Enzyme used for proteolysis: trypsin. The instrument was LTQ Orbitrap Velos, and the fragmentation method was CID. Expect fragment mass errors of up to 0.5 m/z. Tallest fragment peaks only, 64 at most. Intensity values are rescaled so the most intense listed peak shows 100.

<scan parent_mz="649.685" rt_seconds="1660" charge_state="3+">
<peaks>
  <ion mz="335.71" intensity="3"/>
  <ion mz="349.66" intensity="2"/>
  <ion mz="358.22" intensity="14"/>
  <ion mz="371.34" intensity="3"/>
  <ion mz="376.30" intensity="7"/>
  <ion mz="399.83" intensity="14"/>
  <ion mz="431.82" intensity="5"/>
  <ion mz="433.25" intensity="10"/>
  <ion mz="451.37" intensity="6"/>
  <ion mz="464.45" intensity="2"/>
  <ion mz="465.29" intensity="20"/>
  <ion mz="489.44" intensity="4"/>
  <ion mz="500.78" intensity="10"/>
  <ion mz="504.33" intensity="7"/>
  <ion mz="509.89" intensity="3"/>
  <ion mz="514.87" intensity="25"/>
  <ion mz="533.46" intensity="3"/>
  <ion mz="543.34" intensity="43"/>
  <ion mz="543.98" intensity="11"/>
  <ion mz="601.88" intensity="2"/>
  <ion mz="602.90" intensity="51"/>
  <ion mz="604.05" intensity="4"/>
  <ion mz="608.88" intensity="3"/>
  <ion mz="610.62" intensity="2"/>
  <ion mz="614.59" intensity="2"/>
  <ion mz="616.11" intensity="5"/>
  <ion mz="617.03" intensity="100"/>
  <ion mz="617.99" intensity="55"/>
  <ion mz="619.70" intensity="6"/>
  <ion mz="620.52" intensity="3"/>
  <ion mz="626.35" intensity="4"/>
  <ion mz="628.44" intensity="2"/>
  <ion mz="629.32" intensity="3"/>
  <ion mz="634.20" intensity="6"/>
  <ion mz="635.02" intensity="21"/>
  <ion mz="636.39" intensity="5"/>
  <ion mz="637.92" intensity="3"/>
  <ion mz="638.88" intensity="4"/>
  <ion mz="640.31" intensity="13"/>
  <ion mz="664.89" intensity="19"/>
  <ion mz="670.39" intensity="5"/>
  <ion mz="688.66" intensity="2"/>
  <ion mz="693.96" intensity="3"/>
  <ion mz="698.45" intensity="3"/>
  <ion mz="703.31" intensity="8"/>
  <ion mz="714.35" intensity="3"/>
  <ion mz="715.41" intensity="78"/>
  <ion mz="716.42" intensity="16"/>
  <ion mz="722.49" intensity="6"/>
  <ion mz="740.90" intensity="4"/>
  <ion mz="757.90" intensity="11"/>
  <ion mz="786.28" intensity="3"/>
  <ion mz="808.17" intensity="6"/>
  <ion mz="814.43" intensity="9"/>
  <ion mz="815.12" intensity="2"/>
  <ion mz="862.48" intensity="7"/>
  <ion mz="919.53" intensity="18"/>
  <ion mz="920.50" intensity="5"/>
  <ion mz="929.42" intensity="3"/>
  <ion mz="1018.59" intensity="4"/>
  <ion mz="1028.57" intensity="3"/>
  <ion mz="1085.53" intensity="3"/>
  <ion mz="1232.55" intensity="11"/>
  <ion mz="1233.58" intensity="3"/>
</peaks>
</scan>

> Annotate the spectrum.
376.30 = y1 +K[TMT6plex], 433.25 = y2 +G, 504.33 = y3 +A, 715.41 = y5 +PN, 862.48 = y6 +F, 919.53 = y7 +G, 1018.59 = y8 +V, 509.89 = y8^2, 670.39 = b4, 335.71 = b4^2, 399.83 = b6^2 +AG, 929.42 = b7 +M, 465.29 = b7^2, 1028.57 = b8 +V, 514.87 = b8^2, 1085.53 = b9 +G, 543.34 = b9^2, 1232.55 = b10 +F, 617.03 = b10^2, 722.49 = b12^2 +PN, 757.90 = b13^2 +A, 358.22 = y1-H2O or y5^2, 716.42 = y5 M+1, 920.50 = y7 M+1, 1233.58 = b10 M+1

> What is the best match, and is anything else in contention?
[TMT6plex]-TMAHAGMVGFPNAGK[TMT6plex]
Confidence: 0.99

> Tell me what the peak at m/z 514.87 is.
m/z 514.87 = b8^2; the first 8 residues (TMAHAGMV), charge 2+.

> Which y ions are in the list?
y1, y2, y3, y5, y6, y7 and y8.